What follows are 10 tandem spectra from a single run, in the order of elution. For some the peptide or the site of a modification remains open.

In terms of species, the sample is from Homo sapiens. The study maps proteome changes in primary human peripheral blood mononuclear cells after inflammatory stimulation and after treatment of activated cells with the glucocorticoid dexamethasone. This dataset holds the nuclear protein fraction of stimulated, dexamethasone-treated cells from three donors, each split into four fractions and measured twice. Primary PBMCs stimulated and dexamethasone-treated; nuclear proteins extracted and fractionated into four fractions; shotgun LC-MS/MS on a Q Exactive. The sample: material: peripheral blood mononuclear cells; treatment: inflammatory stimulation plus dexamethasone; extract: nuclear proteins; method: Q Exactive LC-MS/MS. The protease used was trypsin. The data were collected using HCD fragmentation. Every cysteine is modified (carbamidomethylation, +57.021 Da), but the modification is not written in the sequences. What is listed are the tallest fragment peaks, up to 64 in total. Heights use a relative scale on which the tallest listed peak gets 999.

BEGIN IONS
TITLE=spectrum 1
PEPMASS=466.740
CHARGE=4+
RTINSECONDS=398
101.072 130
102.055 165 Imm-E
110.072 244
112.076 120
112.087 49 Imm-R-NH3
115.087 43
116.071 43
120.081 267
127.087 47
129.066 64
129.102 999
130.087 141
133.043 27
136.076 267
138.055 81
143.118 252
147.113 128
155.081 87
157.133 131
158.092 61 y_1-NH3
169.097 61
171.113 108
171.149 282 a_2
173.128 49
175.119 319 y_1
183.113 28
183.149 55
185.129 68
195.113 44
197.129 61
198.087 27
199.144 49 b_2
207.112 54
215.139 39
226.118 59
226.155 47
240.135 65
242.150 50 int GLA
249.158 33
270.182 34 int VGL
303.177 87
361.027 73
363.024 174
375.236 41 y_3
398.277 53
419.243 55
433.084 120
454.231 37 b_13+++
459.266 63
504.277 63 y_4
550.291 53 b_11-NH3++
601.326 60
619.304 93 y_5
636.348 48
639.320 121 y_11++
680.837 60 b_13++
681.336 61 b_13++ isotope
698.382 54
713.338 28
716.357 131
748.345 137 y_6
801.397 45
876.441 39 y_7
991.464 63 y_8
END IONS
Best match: VVGLAM(ox)GTKDKEDEVTR
Match confidence: probable, 90%
Other candidates: -

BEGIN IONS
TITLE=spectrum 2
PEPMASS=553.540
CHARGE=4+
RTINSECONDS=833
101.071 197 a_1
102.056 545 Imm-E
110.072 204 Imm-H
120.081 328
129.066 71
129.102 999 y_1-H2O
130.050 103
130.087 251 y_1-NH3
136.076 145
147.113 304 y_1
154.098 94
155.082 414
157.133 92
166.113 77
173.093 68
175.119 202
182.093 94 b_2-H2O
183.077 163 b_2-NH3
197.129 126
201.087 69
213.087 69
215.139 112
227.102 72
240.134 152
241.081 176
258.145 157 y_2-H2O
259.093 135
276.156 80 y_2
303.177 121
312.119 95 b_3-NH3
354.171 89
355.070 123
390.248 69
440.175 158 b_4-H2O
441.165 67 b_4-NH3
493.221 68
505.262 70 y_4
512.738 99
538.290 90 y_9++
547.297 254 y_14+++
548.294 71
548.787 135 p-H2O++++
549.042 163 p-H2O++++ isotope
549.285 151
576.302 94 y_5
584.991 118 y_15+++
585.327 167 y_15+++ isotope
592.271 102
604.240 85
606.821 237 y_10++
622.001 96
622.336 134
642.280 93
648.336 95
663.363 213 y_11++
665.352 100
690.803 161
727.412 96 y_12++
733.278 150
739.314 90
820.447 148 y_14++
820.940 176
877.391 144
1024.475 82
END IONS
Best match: QAEEIGEKLHRTELATQEK with an M+1 precursor
Match confidence: probable, 90%
Other candidates: -

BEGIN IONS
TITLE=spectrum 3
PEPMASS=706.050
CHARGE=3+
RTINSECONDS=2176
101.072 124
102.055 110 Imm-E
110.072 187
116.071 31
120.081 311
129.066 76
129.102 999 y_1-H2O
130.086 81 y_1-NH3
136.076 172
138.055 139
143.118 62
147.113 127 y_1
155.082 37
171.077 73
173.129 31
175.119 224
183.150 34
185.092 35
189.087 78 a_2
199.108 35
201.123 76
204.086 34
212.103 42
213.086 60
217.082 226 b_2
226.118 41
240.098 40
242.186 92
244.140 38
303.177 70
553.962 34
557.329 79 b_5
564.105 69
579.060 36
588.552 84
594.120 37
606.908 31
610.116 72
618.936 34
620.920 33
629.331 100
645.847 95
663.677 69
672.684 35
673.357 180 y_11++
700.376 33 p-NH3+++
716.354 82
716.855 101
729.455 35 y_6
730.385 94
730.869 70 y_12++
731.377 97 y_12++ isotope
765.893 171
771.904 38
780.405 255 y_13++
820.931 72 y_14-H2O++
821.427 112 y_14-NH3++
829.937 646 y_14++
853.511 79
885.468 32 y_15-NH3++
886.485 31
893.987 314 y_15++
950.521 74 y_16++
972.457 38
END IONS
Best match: TDIKVVDRDSEEAEIIRK
Match confidence: probable, 90%
Other candidates: -

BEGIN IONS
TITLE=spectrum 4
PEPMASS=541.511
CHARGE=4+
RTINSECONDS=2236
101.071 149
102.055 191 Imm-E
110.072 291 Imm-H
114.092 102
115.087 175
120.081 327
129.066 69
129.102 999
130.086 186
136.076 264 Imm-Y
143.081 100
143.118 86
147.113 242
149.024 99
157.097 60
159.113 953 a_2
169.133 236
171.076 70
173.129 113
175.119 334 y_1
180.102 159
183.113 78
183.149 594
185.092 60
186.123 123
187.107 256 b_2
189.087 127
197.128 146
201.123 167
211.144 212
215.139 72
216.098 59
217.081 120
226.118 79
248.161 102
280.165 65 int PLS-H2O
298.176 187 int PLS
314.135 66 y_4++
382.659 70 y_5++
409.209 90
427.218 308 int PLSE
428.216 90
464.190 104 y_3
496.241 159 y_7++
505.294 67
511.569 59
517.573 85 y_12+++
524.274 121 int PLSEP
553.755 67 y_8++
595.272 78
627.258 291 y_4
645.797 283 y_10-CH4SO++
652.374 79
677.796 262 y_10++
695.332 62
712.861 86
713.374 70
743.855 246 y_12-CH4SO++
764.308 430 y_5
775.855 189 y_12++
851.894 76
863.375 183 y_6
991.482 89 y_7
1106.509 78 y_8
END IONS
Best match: SVPLSEPVTM(ox)DKVHYCER
Match confidence: confident, 99%
Other candidates: -

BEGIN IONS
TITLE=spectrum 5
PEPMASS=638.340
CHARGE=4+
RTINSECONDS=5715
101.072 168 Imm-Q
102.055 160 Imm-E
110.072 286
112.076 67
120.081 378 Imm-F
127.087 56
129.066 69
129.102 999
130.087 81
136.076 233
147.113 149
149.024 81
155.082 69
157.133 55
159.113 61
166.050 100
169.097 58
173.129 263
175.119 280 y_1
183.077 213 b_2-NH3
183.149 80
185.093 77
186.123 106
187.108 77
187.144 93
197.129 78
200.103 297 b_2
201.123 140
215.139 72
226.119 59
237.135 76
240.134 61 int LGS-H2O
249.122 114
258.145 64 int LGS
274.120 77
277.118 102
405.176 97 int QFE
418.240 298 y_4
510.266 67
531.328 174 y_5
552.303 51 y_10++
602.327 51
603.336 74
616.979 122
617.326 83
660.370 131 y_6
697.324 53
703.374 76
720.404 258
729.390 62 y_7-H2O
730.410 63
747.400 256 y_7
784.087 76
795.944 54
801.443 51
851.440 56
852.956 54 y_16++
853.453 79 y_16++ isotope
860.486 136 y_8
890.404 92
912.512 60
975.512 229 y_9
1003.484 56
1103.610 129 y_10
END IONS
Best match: AQFEQ(deam)LKDGKTTVKDLSELGSVR
Match confidence: likely, 80%
Other candidates: AQFEQLKDGKTTVKDLSELGSVR with an M+1 precursor [unlikely, 10%]

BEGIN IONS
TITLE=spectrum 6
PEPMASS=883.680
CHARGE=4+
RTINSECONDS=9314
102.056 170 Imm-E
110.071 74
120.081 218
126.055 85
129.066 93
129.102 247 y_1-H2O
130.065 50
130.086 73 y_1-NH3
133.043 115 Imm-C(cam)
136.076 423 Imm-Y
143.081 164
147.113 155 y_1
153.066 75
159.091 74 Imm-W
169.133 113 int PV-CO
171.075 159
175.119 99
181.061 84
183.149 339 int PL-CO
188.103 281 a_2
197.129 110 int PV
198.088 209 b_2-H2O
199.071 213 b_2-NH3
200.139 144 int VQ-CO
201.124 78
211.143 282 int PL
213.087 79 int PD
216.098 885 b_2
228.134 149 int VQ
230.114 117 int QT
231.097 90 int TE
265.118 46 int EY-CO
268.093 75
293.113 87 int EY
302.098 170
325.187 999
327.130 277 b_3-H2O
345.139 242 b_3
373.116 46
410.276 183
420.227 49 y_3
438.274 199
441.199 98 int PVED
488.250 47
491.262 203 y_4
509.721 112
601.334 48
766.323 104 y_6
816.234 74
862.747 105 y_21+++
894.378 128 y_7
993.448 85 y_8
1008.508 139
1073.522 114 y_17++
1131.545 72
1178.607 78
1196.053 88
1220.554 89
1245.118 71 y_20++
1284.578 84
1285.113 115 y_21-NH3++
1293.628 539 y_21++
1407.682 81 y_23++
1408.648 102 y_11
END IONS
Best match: NTEYPLN(deam)LPVEDIQKRPDQTWVQCDACLK
Match confidence: likely, 70%
Other candidates: NTEYPLNLPVEDIQKRPDQTWVQCDACLK with an M+1 precursor [unlikely, 10%]
Deamidation and a 13C precursor both add about 1 Da.

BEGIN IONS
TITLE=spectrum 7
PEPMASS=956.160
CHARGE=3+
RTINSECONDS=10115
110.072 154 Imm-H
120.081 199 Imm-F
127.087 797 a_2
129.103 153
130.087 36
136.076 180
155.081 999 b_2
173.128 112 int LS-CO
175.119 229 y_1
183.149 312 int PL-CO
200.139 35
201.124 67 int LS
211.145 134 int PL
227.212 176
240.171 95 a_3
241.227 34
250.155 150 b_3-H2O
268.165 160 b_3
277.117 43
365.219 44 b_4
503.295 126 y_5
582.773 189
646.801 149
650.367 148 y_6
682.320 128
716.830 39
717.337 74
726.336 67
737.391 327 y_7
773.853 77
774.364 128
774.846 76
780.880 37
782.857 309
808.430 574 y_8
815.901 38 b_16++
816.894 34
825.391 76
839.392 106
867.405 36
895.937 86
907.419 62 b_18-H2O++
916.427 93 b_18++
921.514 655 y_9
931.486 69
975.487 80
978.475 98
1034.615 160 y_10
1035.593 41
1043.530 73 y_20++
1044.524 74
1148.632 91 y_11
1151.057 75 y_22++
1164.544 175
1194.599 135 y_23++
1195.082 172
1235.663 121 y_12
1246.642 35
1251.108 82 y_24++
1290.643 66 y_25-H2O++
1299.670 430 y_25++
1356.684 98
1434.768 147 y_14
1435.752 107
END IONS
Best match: GPLPLSSQHRGDADQASNILASFGLSAR with an M+1 precursor
Match confidence: probable, 90%
Other candidates: -

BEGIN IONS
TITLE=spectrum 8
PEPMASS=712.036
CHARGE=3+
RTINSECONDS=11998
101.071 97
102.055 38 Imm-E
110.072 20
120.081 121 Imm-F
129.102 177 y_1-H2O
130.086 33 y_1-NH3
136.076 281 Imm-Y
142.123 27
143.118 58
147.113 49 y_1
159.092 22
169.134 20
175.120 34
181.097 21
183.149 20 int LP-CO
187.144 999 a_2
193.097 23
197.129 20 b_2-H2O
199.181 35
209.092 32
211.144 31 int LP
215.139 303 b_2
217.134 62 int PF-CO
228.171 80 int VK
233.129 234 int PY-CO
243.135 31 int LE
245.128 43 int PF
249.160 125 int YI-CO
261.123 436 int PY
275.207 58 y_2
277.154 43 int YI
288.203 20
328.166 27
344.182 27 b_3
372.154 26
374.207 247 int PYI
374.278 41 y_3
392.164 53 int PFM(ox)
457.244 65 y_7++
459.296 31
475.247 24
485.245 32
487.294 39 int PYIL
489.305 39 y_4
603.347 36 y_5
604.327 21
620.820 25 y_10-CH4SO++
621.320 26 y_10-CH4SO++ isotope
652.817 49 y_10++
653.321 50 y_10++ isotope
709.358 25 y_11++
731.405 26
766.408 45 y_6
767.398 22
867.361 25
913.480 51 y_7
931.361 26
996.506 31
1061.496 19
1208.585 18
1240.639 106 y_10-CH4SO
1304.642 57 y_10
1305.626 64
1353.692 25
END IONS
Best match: TLEPYILPFM(ox)FYNDVKK
Match confidence: confident, 99%
Other candidates: -

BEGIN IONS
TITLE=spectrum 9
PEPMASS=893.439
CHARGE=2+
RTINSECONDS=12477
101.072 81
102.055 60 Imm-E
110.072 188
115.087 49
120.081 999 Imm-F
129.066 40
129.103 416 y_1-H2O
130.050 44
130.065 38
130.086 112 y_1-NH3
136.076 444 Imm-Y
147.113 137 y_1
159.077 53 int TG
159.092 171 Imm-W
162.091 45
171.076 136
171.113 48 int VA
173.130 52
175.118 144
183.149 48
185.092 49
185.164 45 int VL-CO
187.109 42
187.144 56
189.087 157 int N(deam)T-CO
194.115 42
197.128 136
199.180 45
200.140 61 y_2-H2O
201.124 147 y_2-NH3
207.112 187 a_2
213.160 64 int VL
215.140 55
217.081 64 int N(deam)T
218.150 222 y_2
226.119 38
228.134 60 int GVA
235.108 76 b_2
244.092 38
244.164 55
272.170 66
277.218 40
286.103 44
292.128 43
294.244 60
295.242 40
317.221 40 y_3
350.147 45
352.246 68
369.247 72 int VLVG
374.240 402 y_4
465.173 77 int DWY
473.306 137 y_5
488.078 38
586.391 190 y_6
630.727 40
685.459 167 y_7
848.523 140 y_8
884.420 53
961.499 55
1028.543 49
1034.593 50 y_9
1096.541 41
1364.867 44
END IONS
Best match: FSN(deam)TGEDWYVLVGVAK
Match confidence: confident, 99%
Other candidates: -

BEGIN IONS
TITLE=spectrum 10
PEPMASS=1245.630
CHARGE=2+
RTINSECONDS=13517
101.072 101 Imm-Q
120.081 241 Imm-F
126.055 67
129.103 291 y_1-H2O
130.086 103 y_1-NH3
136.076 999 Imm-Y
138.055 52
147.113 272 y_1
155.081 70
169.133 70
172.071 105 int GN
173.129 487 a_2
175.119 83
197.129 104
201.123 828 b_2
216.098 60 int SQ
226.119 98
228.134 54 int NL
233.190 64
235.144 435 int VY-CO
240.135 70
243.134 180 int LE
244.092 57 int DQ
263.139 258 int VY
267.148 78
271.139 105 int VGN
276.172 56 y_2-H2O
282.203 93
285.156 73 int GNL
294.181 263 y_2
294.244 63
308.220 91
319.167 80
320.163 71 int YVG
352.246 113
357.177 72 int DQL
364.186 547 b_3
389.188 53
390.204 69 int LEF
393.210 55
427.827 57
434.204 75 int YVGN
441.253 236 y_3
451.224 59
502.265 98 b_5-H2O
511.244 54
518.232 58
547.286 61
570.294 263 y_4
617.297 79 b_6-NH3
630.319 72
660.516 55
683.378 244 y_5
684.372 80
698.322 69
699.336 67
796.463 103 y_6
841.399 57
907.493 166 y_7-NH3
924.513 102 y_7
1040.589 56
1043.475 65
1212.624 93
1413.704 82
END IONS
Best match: TVYVGNLNSQTTTADQLLEFFK with an M+1 precursor
Match confidence: possible, 50%
Other candidates: TVYVGNLN(deam)SQTTTADQLLEFFK [unlikely, 15%]; TVYVGN(deam)LNSQTTTADQLLEFFK [unlikely, 10%]; TVYVGNLNSQ(deam)TTTADQLLEFFK [unlikely, 5%]